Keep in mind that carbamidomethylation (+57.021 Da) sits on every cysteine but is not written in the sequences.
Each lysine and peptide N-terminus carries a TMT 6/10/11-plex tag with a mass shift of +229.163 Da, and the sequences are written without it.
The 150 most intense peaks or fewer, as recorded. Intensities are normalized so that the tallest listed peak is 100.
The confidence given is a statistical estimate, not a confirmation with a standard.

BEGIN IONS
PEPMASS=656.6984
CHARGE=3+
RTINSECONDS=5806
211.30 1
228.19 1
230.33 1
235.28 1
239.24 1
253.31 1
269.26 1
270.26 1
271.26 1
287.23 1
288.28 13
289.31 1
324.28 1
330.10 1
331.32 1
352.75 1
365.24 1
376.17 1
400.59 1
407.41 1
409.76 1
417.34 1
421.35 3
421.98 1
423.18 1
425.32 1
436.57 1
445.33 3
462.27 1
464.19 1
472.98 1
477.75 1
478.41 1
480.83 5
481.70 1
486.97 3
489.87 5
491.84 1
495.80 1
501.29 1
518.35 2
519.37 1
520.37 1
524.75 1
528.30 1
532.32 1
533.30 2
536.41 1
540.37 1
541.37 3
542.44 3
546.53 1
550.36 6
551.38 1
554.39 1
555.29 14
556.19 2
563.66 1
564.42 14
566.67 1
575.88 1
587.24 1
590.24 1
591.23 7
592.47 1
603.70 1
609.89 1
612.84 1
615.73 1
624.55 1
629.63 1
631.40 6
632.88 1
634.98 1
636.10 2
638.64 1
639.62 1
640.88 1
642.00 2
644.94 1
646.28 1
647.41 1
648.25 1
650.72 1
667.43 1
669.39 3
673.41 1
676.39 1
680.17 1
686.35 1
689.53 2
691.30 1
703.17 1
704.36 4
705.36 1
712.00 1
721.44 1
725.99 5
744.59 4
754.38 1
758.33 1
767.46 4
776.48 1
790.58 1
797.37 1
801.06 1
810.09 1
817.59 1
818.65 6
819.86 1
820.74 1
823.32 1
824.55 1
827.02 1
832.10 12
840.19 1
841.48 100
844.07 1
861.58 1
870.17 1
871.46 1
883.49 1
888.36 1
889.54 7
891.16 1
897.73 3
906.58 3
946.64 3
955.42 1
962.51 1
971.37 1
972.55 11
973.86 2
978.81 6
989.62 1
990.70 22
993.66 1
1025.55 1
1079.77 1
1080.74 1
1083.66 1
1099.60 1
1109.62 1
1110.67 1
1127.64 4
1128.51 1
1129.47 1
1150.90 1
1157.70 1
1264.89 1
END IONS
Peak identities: 288.28 [y2+ +LR], 518.35 [y4+ +TE], 631.40 [y5+ +I], 744.59 [y6+ +I], 841.48 [y7+ +P], 421.35 [y7++], 978.81 [y8+ +H], 489.87 [y8++], 591.23 [b3+ +TME], 704.36 [b4+ +I], 818.65 [b5+ +N], 889.54 [b6+ +A], 990.70 [b7+ +T], 1127.64 [b8+ +H], 564.42 [b8++], 669.39 [b10++ +PI], 725.99 [b11++ +I], 897.73 [b14++ +TEL], 480.83 [y8-H2O++], 972.55 [b7-H2O+], 486.97 [b7-H2O++], 555.29 [b8-H2O++], 767.46 [b12-H2O++], 832.10 [b13-H2O++], 519.37 [y4+ M+1], 705.36 [b4+ M+1], 1128.51 [b8+ M+1]
What it could be:
1. TMEINATHPIITELR | firm, 99%
Modifications: only the fixed ones; Share of listed intensity explained: 74%; Bonds covered: 11 of 14; Protein: Heat shock cognate protein 80 (PAPYR_10230, A0ABQ8UAM0); Observed mass: 1967.073 Da; Stretches of unproven order: T1-E3, T12-E13

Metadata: This one is from Paratrimastix pyriformis. Conditions of this sample: material: cells; tmt channels: differential centrifugation subcellular fractions (LOPIT). Digestion protease: trypsin. MS2 spectra: CID, acquired on Orbitrap Fusion. Expect fragment mass errors of up to 0.5 m/z.